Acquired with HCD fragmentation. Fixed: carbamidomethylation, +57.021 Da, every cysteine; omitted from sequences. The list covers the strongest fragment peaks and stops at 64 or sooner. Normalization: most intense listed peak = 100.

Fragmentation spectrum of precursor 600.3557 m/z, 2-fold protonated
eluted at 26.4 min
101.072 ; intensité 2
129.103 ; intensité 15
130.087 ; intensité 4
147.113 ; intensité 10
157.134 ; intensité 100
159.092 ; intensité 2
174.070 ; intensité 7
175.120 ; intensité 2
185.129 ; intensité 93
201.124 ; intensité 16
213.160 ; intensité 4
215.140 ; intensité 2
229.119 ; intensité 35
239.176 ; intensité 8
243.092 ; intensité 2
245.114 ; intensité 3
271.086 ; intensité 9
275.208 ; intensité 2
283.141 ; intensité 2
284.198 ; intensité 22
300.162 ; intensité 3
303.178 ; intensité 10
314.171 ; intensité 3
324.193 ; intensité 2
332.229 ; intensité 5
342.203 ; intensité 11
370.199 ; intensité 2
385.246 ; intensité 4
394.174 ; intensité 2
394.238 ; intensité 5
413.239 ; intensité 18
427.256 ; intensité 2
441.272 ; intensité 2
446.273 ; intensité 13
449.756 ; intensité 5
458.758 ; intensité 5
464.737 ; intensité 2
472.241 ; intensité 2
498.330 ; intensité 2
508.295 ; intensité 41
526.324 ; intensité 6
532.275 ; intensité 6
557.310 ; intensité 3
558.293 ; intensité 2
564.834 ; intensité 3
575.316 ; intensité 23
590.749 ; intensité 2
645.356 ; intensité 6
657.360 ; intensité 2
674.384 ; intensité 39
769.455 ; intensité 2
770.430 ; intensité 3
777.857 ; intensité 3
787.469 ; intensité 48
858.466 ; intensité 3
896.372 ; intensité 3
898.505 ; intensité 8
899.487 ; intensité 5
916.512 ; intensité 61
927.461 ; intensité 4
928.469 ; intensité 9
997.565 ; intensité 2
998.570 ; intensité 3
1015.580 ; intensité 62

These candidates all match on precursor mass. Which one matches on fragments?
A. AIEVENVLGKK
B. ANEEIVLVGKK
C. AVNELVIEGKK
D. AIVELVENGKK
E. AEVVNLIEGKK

D. Matching the b and y ions to the spectrum gives 11 for A, 4 for B, 4 for C, 17 for D and 4 for E.

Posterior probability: 0.99
Fragment annotation:
- 129.103: y1-H2O
- 130.087: y1-NH3
- 147.113: y1
- 157.134: a2
- 185.129: b2
- 201.124: internal VE-CO
- 213.160: internal IV
- 229.119: internal VE
- 275.208: y2
- 284.198: b3
- 324.193: internal IVE-H2O
- 332.229: y3
- 342.203: internal IVE
- 385.246: a4
- 394.238: y7 2+
- 413.239: b4
- 441.272: internal VELV
- 446.273: y4
- 449.756: y8-H2O 2+
- 458.758: y8 2+
- 498.330: a5
- 508.295: y9 2+
- 526.324: b5
- 557.310: y5-H2O
- 558.293: y5-NH3
- 564.834: y10 2+
- 575.316: y5
- 657.360: y6-NH3
- 674.384: y6
- 769.455: y7-H2O
- 787.469: y7
- 898.505: y8-H2O
- 899.487: y8-NH3
- 916.512: y8
- 997.565: y9-H2O
- 1015.580: y9